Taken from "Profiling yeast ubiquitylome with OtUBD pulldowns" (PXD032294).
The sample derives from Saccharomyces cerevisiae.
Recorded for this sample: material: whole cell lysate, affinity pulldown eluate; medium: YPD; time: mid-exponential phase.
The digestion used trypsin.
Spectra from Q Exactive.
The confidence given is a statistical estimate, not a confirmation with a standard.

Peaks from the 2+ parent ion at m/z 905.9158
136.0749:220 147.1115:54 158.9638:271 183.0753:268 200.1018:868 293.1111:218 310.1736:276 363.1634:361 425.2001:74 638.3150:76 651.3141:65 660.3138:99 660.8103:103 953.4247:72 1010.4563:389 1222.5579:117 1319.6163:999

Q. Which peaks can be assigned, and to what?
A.
ion	m/z
imm(Y)	136.0749
y1	147.1115
b2-NH3	183.0753
b2	200.1018
internal YE	293.1111
y2	310.1736
b3	363.1634
y3	425.2001
y5	638.3150
y11-H2O^2	651.3141
y11^2	660.3138
y11^2 iso1	660.8103
y7	953.4247
y10	1222.5579
y11	1319.6163

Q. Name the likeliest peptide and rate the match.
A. AQYEPPATWENVDYK 99%